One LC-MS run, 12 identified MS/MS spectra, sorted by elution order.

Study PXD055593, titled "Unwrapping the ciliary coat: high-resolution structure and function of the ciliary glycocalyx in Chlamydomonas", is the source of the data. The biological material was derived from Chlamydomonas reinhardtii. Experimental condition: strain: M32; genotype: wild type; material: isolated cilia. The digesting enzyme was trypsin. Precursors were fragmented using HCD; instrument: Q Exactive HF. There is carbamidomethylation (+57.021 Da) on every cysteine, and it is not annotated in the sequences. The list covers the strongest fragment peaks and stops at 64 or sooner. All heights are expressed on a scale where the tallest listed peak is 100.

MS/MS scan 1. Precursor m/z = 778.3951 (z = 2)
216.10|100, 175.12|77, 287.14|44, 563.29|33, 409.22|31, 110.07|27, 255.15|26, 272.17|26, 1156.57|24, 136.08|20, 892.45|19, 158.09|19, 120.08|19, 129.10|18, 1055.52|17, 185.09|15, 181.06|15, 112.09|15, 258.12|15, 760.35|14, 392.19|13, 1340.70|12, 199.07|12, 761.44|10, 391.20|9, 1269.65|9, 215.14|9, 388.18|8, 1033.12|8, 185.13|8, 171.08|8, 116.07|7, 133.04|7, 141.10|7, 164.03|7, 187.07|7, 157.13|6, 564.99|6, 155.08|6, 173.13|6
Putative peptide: SQALTYTLDQYPR
Confidence: high
Could also be: nothing close
Share of listed intensity explained: 63%; Bonds covered: 8 of 12; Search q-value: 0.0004; Residues whose order the peaks leave open: S1-Q2, T7-D9, Q10-Y11
Peaks accounted for: 175.12 is y1 +R, 272.17 is y2 +P, 563.29 is y4 +QY, 892.45 is y7 +TLD, 1055.52 is y8 +Y, 1156.57 is y9 +T, 1269.65 is y10 +L, 216.10 is b2 +SQ, 287.14 is b3 +A, 158.09 is y1-NH3, 255.15 is y2-NH3, 199.07 is b2-NH3, 157.13 is internal AL-CO, 185.13 is internal AL, 215.14 is internal LT, 112.09 is imm. R-NH3, 136.08 is imm. Y

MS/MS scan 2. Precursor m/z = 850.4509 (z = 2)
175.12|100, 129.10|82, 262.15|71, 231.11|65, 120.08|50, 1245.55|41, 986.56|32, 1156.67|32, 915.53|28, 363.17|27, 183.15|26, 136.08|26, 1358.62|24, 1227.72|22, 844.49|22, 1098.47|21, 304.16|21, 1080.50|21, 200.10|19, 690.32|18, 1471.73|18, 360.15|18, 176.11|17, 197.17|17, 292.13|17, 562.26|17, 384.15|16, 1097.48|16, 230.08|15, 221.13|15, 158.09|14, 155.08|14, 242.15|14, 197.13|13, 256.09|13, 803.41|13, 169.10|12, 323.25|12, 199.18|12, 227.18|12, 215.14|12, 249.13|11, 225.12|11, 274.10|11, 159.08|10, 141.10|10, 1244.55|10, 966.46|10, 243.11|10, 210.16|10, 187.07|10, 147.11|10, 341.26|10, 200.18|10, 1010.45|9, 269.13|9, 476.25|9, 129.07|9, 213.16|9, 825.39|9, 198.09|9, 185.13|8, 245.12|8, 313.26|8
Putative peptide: EGSAGAAGLAAGPSLTTIR
Confidence: fairly high
Could also be: nothing close
Share of listed intensity explained: 25%; Bonds covered: 7 of 18; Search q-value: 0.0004; Residues whose order the peaks leave open: E1-G2, A4-A7, G8-L9, G12-I18
Peaks accounted for: 175.12 is y1 +R, 844.49 is y8, 915.53 is y9 +A, 986.56 is y10 +A, 1156.67 is y12 +GL, 187.07 is b2 +EG, 274.10 is b3 +S, 158.09 is y1-NH3, 256.09 is b3-H2O, 384.15 is b5-H2O, 159.08 is a2, 200.10 is internal AGA, 242.15 is internal AGL

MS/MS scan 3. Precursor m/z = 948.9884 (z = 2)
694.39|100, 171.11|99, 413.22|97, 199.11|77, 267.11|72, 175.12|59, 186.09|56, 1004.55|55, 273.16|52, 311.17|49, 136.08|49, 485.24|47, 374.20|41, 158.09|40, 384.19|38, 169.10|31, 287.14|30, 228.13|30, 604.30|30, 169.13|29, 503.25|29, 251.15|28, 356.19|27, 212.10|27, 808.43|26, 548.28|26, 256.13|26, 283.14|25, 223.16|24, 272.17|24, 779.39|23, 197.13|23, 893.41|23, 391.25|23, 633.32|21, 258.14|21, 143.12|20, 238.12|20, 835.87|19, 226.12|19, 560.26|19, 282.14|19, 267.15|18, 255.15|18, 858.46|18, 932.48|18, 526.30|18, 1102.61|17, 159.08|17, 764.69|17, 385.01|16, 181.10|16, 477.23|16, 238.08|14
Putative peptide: TPTGQFFNPVNPALHEK
Confidence: fairly high
Could also be: nothing close
Share of listed intensity explained: 45%; Bonds covered: 7 of 16; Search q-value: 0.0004; Residues whose order the peaks leave open: T1-P2, T3-Q5, F6-N8, P9-V10, P12-A13, H15-K17
Peaks accounted for: 413.22 is y3 +HEK, 526.30 is y4 +L, 694.39 is y6 +PA, 808.43 is y7 +N, 1004.55 is y9 +PV, 199.11 is b2 +TP, 485.24 is b5 +TGQ, 893.41 is b8 +FFN, 258.14 is y2-H2O, 181.10 is b2-H2O, 282.14 is b3-H2O, 171.11 is a2, 238.12 is internal PTG-H2O, 256.13 is internal PTG, 283.14 is internal NPA, 287.14 is internal TGQ, 311.17 is internal NPV, 384.19 is internal PTGQ, 548.28 is internal PALHE

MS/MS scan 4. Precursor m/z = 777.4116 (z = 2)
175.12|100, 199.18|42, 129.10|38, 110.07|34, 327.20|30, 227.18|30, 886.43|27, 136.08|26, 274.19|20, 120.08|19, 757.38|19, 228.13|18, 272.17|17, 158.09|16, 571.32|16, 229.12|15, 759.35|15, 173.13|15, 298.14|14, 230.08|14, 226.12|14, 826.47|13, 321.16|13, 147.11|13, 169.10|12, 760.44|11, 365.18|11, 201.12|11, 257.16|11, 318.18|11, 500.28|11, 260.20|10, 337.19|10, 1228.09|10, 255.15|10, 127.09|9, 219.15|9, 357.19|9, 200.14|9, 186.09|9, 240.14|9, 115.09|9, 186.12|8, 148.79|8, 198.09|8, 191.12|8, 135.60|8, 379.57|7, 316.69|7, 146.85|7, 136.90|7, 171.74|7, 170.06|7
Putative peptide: LLLDNVEGEAPEVR
Confidence: high
Could also be: nothing close
Share of listed intensity explained: 36%; Bonds covered: 7 of 13; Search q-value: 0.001; Residues whose order the peaks leave open: L3-V6, G8-E9, P11-E12
Peaks accounted for: 175.12 is y1 +R, 274.19 is y2 +V, 500.28 is y4 +PE, 571.32 is y5 +A, 757.38 is y7 +GE, 886.43 is y8 +E, 227.18 is b2 +LL, 158.09 is y1-NH3, 257.16 is y2-NH3, 199.18 is a2, 298.14 is internal EAP

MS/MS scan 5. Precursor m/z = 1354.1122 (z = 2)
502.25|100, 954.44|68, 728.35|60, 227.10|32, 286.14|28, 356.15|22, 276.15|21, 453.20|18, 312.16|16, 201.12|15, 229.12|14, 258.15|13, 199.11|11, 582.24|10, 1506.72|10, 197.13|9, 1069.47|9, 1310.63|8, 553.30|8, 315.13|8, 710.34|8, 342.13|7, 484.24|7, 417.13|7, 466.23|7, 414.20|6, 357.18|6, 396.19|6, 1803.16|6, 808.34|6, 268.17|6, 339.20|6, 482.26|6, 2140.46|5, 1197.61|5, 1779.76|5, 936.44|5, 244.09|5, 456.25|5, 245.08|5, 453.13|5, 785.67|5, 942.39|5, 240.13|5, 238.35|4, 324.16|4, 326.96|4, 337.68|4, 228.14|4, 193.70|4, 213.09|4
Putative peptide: DLGLGAADDDEEPVAAVDPEPEPEEK
Confidence: fairly high
Could also be: nothing close
Share of listed intensity explained: 84%; Bonds covered: 10 of 25; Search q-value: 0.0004; Residues whose order the peaks leave open: D1-L2, L4-G5, A6-E12, P13-V14, A15-V17, P19-E20, P21-E22, P23-E24, E25-K26
Peaks accounted for: 276.15 is y2 +EK, 502.25 is y4 +PE, 728.35 is y6 +PE, 954.44 is y8 +PE, 1069.47 is y9 +D, 1310.63 is y12 +AAV, 1506.72 is y14 +PV, 229.12 is b2 +DL, 286.14 is b3 +G, 456.25 is b5 +LG, 484.24 is y4-H2O, 710.34 is y6-H2O, 936.44 is y8-H2O, 201.12 is a2, 258.15 is a3, 197.13 is internal PV, 199.11 is internal EP-CO, 213.09 is internal DP, 227.10 is internal EP, 228.14 is internal GLG, 245.08 is internal DE, 268.17 is internal PVA, 312.16 is internal VDP, 315.13 is internal GAAD, 324.16 is internal PEP, 339.20 is internal PVAA, 342.13 is internal DPE, 356.15 is internal EEP, 357.18 is internal AAVD, 417.13 is internal ADDD, 453.20 is internal PEPE, 553.30 is internal PVAAVD

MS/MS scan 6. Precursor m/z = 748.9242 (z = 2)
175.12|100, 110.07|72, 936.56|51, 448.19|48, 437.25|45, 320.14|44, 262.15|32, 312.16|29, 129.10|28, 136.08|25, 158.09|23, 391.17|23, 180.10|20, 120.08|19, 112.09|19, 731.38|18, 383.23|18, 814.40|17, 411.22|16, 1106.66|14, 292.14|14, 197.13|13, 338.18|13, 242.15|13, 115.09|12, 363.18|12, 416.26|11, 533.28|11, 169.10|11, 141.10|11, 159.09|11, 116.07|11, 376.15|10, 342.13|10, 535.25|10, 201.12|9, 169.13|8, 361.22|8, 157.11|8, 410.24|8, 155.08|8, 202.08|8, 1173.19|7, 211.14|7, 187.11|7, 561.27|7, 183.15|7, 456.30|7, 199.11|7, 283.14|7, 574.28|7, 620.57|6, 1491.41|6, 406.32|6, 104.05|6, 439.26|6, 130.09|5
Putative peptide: (-17.03)-QAHAGLPAGLAAAPLR
Confidence: fairly high
Could also be: nothing close
Share of listed intensity explained: 51%; Bonds covered: 6 of 15; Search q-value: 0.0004; Residues whose order the peaks leave open: Q1-H3, P7-A12, A13-L15
Peaks accounted for: 175.12 is y1 +R, 456.30 is y4 +APL, 936.56 is y10, 1106.66 is y12 +GL, 320.14 is b3 +(-17.03)-QAH, 391.17 is b4 +A, 448.19 is b5 +G, 561.27 is b6 +L, 157.11 is y1-H2O, 158.09 is y1-NH3, 155.08 is a2, 292.14 is a3, 363.18 is a4, 141.10 is internal PA-CO, 169.10 is internal PA, 183.15 is internal LP-CO, 211.14 is internal LP, 242.15 is internal AGL, 410.24 is internal PAGLA, 110.07 is imm. H, 112.09 is imm. R-NH3

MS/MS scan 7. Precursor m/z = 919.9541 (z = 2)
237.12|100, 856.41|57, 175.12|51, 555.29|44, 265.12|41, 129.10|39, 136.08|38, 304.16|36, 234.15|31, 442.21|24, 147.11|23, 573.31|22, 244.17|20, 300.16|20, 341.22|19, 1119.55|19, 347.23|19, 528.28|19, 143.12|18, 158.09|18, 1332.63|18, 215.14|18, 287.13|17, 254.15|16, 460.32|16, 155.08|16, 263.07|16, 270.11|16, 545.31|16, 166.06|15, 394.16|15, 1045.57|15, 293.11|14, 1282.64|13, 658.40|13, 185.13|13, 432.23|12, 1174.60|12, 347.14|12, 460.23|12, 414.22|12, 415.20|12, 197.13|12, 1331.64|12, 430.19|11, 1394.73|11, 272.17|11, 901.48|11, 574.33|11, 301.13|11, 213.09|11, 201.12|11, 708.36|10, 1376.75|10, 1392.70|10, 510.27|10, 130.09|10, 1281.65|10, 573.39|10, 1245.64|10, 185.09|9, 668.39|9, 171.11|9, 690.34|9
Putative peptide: ALDM(+15.99)FAEATGLEASQLR
Confidence: fairly high
Could also be: nothing close
Share of listed intensity explained: 13%; Bonds covered: 8 of 16; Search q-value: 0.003; Residues whose order the peaks leave open: A1-L2, A8-E12, A13-L16
Peaks accounted for: 175.12 is y1 +R, 574.33 is y5, 1045.57 is y10, 1174.60 is y11 +E, 1245.64 is y12 +A, 1392.70 is y13 +F, 185.13 is b2 +AL, 300.16 is b3 +D, 158.09 is y1-NH3

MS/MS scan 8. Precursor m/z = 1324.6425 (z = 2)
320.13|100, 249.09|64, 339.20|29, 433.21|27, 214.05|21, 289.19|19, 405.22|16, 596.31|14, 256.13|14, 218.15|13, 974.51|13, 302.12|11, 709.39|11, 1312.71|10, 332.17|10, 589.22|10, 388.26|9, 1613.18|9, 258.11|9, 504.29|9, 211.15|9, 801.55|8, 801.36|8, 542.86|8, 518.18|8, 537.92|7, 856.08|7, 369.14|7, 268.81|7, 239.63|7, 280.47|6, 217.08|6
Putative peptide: TM(+15.99)ALVSEAGDDETPLQEQLTDVAAK
Confidence: fairly high
Could also be: nothing close
Share of listed intensity explained: 76%; Bonds covered: 8 of 24; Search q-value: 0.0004; Residues whose order the peaks leave open: T1-M2, V5-T13, P14-Q16, E17-D21, A24-K25
Peaks accounted for: 218.15 is y2 +AK, 289.19 is y3 +A, 388.26 is y4 +V, 974.51 is y9, 1312.71 is y12 +PLQ, 249.09 is b2 +TM(+15.99), 320.13 is b3 +A, 433.21 is b4 +L, 256.13 is b3-CH4SO, 302.12 is b3-H2O, 405.22 is a4, 211.15 is internal PL, 217.08 is internal SE, 258.11 is internal QE, 332.17 is internal M(+15.99)AL, 339.20 is internal PLQ, 596.31 is internal PLQEQ, 709.39 is internal PLQEQL

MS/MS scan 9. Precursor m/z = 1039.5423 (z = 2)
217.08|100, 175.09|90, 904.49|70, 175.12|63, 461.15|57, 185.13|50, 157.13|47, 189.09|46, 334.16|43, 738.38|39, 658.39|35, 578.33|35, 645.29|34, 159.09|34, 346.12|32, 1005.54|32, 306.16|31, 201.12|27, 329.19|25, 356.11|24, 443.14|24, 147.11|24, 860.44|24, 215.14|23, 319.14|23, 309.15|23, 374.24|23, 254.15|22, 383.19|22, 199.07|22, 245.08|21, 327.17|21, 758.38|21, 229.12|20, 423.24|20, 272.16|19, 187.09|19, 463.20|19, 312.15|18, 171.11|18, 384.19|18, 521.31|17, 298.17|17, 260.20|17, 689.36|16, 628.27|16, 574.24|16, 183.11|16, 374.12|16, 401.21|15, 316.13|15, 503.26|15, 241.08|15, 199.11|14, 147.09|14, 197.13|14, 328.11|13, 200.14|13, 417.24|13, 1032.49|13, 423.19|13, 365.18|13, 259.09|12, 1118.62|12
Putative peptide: ALSEEDITTITPTQGFNIK
Confidence: high
Could also be: nothing close
Share of listed intensity explained: 38%; Bonds covered: 11 of 18; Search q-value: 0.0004; Residues whose order the peaks leave open: A1-L2, E5-T9, P12-Q14
Peaks accounted for: 147.11 is y1 +K, 260.20 is y2 +I, 374.24 is y3 +N, 521.31 is y4 +F, 578.33 is y5 +G, 904.49 is y8 +PTQ, 1005.54 is y9 +T, 1118.62 is y10 +I, 185.13 is b2 +AL, 272.16 is b3 +S, 401.21 is b4 +E, 689.36 is y6-NH3, 254.15 is b3-H2O, 383.19 is b4-H2O, 157.13 is a2, 309.15 is internal PTQ-H2O, 319.14 is internal GFN, 327.17 is internal PTQ, 328.11 is internal SEE-H2O, 346.12 is internal SEE, 356.11 is internal EED-H2O, 374.12 is internal EED, 384.19 is internal PTQG, 461.15 is internal SEED

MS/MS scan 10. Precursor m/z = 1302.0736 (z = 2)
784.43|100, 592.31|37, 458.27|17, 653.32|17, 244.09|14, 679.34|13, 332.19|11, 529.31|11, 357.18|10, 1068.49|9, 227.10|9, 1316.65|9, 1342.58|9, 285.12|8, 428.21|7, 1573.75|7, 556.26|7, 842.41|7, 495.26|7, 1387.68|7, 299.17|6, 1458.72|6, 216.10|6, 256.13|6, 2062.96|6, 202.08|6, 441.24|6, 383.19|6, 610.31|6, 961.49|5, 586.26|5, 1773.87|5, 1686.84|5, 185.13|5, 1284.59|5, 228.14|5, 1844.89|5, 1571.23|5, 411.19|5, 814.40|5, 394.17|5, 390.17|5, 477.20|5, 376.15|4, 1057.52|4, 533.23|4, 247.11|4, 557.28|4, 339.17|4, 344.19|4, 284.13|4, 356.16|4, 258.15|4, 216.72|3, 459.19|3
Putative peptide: SNTATEYTFFVGGCPEYSPYGQK
Confidence: fairly high
Could also be: nothing close
Share of listed intensity explained: 25%; Bonds covered: 8 of 22; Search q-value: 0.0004; Residues whose order the peaks leave open: S1-N2, T3-V11, G12-C14, P15-E16, G21-K23
Peaks accounted for: 332.19 is y3 +GQK, 495.26 is y4 +Y, 592.31 is y5 +P, 679.34 is y6 +S, 842.41 is y7 +Y, 1068.49 is y9 +PE, 1342.58 is y12 +GGC, 202.08 is b2 +SN, 258.15 is y2-NH3, 285.12 is b3-H2O, 356.16 is b4-H2O, 390.17 is internal PEY, 477.20 is internal PEYS

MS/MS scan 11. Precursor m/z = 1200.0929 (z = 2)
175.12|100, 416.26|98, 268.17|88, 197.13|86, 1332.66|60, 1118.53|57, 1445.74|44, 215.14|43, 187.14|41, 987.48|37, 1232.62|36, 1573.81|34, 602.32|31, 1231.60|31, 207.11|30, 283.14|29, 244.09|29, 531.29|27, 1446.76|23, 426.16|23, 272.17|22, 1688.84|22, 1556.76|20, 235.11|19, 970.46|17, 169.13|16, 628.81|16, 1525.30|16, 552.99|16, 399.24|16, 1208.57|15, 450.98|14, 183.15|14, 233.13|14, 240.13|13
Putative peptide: LTAYFDDQLTLMQQEADQIR
Confidence: high
Could also be: nothing close
Share of listed intensity explained: 78%; Bonds covered: 12 of 19; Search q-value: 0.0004; Residues whose order the peaks leave open: L1-T2, A3-D6, Q13-E15, Q18-I19
Peaks accounted for: 175.12 is y1 +R, 416.26 is y3 +QI, 531.29 is y4 +D, 602.32 is y5 +A, 987.48 is y8 +QQE, 1118.53 is y9 +M, 1231.60 is y10 +L, 1332.66 is y11 +T, 1445.74 is y12 +L, 1573.81 is y13 +Q, 1688.84 is y14 +D, 215.14 is b2 +LT, 399.24 is y3-NH3, 970.46 is y8-NH3, 1556.76 is y13-NH3, 197.13 is b2-H2O, 268.17 is b3-H2O, 187.14 is a2, 207.11 is internal AY-CO, 235.11 is internal AY, 244.09 is internal DQ

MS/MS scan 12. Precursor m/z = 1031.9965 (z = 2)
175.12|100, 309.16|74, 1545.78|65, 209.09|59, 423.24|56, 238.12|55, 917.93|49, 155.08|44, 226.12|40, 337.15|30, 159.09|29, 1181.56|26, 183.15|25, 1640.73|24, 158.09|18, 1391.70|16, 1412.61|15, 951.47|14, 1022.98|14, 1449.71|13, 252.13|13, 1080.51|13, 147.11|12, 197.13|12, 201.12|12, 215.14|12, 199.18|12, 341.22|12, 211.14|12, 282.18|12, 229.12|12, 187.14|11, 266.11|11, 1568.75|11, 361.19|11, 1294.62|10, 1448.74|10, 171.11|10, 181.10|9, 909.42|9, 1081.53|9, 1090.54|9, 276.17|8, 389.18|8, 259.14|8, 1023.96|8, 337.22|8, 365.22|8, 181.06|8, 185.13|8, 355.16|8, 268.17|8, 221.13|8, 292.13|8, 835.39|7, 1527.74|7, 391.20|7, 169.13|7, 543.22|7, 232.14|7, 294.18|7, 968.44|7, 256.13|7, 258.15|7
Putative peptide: EPGAYPGPLTELNFWSER
Confidence: high
Could also be: nothing close
Share of listed intensity explained: 45%; Bonds covered: 10 of 17; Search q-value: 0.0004; Residues whose order the peaks leave open: E1-A4, L12-W15, S16-E17
Peaks accounted for: 175.12 is y1 +R, 391.20 is y3 +SE, 951.47 is y7, 1080.51 is y8 +E, 1181.56 is y9 +T, 1294.62 is y10 +L, 1391.70 is y11 +P, 1448.74 is y12 +G, 1545.78 is y13 +P, 355.16 is b4, 158.09 is y1-NH3, 1527.74 is y13-H2O, 209.09 is b2-H2O, 266.11 is b3-H2O, 337.15 is b4-H2O, 256.13 is a3, 1022.98 is parent-H2O²⁺, 226.12 is internal PGA, 252.13 is internal PGP, 268.17 is internal GPL, 292.13 is internal GAY, 365.22 is internal PGPL, 389.18 is internal PGAY, 159.09 is imm. W